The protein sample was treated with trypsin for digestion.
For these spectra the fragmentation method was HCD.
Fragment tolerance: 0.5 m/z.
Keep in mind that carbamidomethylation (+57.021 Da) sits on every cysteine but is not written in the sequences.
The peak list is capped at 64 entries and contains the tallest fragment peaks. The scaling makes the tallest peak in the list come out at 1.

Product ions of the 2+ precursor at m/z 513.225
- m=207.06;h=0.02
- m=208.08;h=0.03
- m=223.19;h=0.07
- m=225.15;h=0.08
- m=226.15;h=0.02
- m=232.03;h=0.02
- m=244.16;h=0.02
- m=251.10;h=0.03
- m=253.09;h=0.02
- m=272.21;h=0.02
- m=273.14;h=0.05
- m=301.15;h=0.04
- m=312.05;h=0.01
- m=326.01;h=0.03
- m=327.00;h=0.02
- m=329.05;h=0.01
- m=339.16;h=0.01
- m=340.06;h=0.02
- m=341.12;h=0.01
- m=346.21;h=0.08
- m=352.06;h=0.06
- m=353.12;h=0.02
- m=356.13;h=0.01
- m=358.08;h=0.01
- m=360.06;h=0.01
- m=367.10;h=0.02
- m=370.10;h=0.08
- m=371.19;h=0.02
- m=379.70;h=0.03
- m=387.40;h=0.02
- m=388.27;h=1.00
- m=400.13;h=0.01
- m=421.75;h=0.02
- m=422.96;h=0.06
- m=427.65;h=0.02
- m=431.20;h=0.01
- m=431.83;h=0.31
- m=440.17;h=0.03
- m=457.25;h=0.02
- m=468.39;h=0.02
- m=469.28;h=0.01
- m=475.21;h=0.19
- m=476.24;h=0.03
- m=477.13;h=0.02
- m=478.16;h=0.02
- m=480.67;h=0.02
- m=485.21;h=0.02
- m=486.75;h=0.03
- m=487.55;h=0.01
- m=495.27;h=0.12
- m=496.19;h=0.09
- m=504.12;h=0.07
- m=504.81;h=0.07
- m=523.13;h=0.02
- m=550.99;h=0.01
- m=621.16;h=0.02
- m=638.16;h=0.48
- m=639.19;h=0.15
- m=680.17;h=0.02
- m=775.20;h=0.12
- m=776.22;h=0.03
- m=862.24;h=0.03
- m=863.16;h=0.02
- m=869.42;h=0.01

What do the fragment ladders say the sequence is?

For the precursor at m/z 513.225 in charge state 2+, the neutral mass is 1024.435 Da.

y ladder as read from the C-terminus, with water plus a proton (19.018) as the base:
y 346.21: +327.19 = residues not identified by this step
y 475.21: +129.00 = E
y 638.16: +162.95 = Y
y 775.20: +137.04 = H
y 862.24: +87.04 = S
Beyond the last y ion, up to the whole peptide (MH+): 163.20 = Y

What the steps support is YSHYE(327.19 Da); they leave the rest open.

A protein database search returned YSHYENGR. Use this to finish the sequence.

NGR accounts for the 327.19 gap (calc. 327.166).
Total: 1024.436 Da calculated, 1024.435 Da from the precursor.

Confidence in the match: 99%
Fragment ions:
388.27	b3 or y6(2+)
638.16	y5
431.83	y7(2+)
475.21	y4
639.19	y5+i
775.20	y6
346.21	y3
370.10	b3-18
223.19	a2
504.12	precursor-18(2+)
251.10	b2
862.24	y7
476.24	y4+i
371.19	b3-18+i